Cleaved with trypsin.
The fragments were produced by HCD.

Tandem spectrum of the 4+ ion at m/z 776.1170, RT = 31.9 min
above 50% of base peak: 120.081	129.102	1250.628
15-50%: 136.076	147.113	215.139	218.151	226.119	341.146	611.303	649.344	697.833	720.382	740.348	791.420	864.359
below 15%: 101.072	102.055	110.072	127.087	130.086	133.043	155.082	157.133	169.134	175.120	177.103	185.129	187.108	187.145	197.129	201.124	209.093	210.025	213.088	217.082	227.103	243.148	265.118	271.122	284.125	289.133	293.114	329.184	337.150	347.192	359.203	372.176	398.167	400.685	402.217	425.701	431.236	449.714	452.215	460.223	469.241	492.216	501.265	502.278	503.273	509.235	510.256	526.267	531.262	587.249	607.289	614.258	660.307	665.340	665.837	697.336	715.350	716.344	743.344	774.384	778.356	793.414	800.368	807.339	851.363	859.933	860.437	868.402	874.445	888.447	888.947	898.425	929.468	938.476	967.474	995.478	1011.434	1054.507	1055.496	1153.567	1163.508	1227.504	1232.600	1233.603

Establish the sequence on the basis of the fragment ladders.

The neutral mass is 3100.439 Da for the 4+ precursor at m/z 776.1170.

Take water plus a proton (19.018) as the start and read the y series from the C-terminus:
y1 147.113: +128.095 = K
y2 218.151: +71.038 = A
y3 347.192: +129.041 = E
y4 510.256: +163.064 = Y
y5 611.303: +101.047 = T
y6 740.348: +129.045 = E
y7 868.402: +128.054 = Q
y8 967.474: +99.072 = V
y9 1054.507: +87.033 = S
y10 1153.567: +99.060 = V
y11 1250.628: +97.061 = P
Difference between MH+ and the last y ion: 1850.82 = an open gap

b series, read from the N-terminus, beginning at a proton (1.007):
b2 289.133: +288.126 = possibly C(+57.02) + K
b3 402.217: +113.084 = L/I
b4 531.262: +129.045 = E
b5 660.307: +129.045 = E
b6 807.339: +147.032 = M(+15.99)
b7 864.359: +57.020 = G
b8 1011.434: +147.075 = F
b10 1227.504: +216.070 = possibly D + T, or E + S

Given the precursor mass, the b ion at 1227.504 and the y ion at 1250.628 break bonds that are 624.32 apart: an open gap

Result: [288.126 Da]LEEM(+15.99)GF[216.070 Da][624.32 Da]PVSVQETYEAK, incomplete where a mass is shown. L stands for leucine or isoleucine, which have the same mass.

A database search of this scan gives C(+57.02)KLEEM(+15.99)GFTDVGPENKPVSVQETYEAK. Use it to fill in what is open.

C(+57.02)K weighs 288.126, for the gap of 288.126.
TD weighs 216.075, for the gap of 216.070.
VGPENK weighs 624.323, for the gap of 624.32.
Whole peptide: calculated 3100.437 Da, measured 3100.439.

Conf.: very high
Ions assigned: Q immonium (101.07); E immonium (102.06); F immonium (120.08); y1-H2O (129.10); y1-NH3 (130.09); a1 (133.04); Y immonium (136.08); y1 (147.11); y2-NH3 (201.12); y2 (218.15); b2-H2O (271.12); internal-GPE (284.13); b2 (289.13); y3-H2O (329.18); internal-PEN (341.15); y3 (347.19); internal-LEE (372.18); internal-GPEN (398.17); b3 (402.22); y7-H2O^2 (425.70); internal-PENK (469.24); y4 (510.26); b4 (531.26); y5 (611.30); b10^2 (614.26); b5 (660.31); y6 (740.35); b6-CH4SO (743.34); b6 (807.34); y15^2 (859.93); y15^2 M+1 (860.44); b7 (864.36); y7 (868.40); y16^2 (888.45); y16^2 M+1 (888.95); y17-NH3^2 (929.47); y8 (967.47); b8 (1011.43); y9 (1054.51); y10 (1153.57); b10-CH4SO (1163.51); b10 (1227.50); y11-NH3 (1233.60); y11 (1250.63)